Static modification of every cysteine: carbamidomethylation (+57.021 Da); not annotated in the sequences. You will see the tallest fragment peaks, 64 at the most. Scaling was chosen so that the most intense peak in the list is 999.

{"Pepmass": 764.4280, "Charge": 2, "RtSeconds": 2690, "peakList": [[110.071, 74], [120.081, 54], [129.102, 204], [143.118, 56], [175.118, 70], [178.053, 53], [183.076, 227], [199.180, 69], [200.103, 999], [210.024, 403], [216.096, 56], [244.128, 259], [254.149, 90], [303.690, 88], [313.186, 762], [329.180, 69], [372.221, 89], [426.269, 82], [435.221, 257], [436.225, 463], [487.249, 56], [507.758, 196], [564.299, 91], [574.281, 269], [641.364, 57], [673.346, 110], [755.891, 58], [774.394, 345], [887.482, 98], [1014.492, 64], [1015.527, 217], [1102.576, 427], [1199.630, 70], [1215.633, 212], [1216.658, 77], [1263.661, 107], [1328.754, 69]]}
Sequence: AQIISGAITVSDKPQ (strong)
Chemical formula: C66H114N18O23
Theoretical neutral mass: 1526.8304 Da
Matched intensity: 60%
Protein match: ABC transporter substrate-binding protein (RAM_04365, A0A9R0NRM1)
Measured neutral mass: 1526.841 Da
Specificity: one end was not made by the enzyme
Fragment annotation: {"b2-NH3": 183.076, "b2": 200.103, "internal-SGA": 216.096, "y2": 244.128, "b3": 313.186, "internal-ISGA": 329.180, "y3": 372.221, "b4": 426.269, "y4": 487.249, "y5": 574.281, "b7": 641.364, "y6": 673.346, "y7": 774.394, "y8": 887.482, "y10": 1015.527, "y11": 1102.576, "y13": 1328.754}

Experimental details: The sample under study is from Amycolatopsis mediterranei S699. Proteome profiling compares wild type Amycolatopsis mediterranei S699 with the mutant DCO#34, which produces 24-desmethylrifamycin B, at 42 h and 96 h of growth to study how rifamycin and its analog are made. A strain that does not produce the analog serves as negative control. Conditions of this sample: material: cells. Protein digestion was performed with trypsin. Acquired on Q Exactive.